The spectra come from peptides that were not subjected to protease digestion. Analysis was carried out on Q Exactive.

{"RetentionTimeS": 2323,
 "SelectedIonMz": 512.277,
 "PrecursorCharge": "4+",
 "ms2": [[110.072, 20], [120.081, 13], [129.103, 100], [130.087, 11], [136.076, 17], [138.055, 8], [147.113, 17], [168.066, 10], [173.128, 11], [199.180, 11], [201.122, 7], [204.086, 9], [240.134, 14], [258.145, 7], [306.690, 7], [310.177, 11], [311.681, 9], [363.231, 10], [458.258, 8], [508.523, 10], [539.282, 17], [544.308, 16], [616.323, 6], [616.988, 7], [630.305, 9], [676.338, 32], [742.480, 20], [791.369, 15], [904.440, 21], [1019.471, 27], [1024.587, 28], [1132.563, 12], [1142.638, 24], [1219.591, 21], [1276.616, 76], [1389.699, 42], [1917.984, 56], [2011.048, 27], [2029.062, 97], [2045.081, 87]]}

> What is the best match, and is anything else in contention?
KASEKLLGSIDIDHTQYK
Probability: 99%

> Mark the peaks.
ion	m/z
Imm-H	110.072
y(1)-H2O	129.103
y(1)-NH3	130.087
Imm-Y	136.076
y(1)	147.113
SI-CO internal	173.128
SI internal	201.122
EK-H2O internal	240.134
EK internal	258.145
y(2)	310.177
SEKL internal	458.258
y(4)	539.282
b(5)	544.308
y(16)+++	616.323
y(11)-NH3++	630.305
y(5)	676.338
y(6)	791.369
y(7)	904.440
y(8)	1019.471
y(9)	1132.563
b(11)	1142.638
y(10)	1219.591
y(11)	1276.616
y(12)	1389.699
y(17)	1917.984

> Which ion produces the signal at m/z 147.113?
m/z: 147.113 | Ion: y(1) | Description: the last residue (K), charge 1+

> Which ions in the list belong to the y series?
y1, y2, y4, y5, y6, y7, y8, y9, y10, y11, y12, y16 and y17.